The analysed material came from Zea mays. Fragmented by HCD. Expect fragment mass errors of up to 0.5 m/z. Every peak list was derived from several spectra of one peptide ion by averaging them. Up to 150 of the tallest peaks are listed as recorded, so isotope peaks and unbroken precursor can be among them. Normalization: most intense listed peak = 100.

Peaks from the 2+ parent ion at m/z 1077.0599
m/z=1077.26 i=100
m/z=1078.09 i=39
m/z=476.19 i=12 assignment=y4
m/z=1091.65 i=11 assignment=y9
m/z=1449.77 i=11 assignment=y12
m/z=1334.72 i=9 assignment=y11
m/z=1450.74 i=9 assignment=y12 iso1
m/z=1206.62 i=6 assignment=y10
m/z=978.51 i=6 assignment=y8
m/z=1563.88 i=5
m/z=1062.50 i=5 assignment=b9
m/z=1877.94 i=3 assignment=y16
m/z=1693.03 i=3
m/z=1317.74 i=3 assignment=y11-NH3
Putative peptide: KFGEEIDQDLLYLISVDR (prob. 90%)
Modifications: none | Formula: C97H153N23O32 | Explained intensity: 34% | Backbone bonds with an ion: 7 of 17 | Order not shown by the fragments: K1-F2, G3-I6, L11-I14, S15-R18